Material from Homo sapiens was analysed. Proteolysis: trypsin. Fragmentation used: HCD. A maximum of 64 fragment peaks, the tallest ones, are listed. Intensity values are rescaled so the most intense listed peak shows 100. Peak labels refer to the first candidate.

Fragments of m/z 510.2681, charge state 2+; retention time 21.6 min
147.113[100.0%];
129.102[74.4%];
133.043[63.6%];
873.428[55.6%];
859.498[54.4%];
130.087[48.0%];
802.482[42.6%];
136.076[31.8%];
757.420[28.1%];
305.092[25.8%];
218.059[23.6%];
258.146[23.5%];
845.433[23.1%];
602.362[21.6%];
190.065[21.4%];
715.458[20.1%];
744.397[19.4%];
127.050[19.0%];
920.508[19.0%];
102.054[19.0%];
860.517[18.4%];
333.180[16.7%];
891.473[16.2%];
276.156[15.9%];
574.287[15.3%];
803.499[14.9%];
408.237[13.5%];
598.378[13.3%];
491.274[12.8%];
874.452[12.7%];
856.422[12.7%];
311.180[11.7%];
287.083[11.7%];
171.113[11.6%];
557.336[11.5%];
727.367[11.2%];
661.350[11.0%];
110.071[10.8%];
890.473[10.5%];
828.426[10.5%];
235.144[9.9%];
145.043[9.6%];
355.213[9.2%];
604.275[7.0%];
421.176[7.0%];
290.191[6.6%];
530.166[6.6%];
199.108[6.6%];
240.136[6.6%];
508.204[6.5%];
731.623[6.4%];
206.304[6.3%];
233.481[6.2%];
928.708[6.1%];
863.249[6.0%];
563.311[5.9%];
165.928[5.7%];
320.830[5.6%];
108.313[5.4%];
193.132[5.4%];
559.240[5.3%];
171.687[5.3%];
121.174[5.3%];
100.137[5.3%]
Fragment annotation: {"y_1+": 147.113, "y_1-H2O+": 129.102, "a_1+": 133.043, "b_8+": 873.428, "y_8+": 859.498, "y_1-NH3+": 130.087, "y_7+": 802.482, "b_3+": 305.092, "b_2+": 218.059, "y_2-H2O+": 258.146, "a_8+": 845.433, "y_5+": 602.362, "a_2+": 190.065, "y_6+": 715.458, "b_7+": 744.397, "immonium E": 102.054, "y_3+": 333.180, "y_2+": 276.156, "b_5+": 574.287, "b_3-H2O+": 287.083, "LG internal": 171.113, "b_7-NH3+": 727.367}
Rank 1: C[Carbamidomethyl]GSIRLGEK
Estimated confidence: confident, 99%
Competing matches: nothing close
Calculated mass: 1018.5230 Da | Error: -1.3 ppm | Matched intensity: 62% | Bond coverage: 8 of 8 | Species: Homo sapiens | Measured neutral mass: 1018.522 Da | Stretches of unproven order: none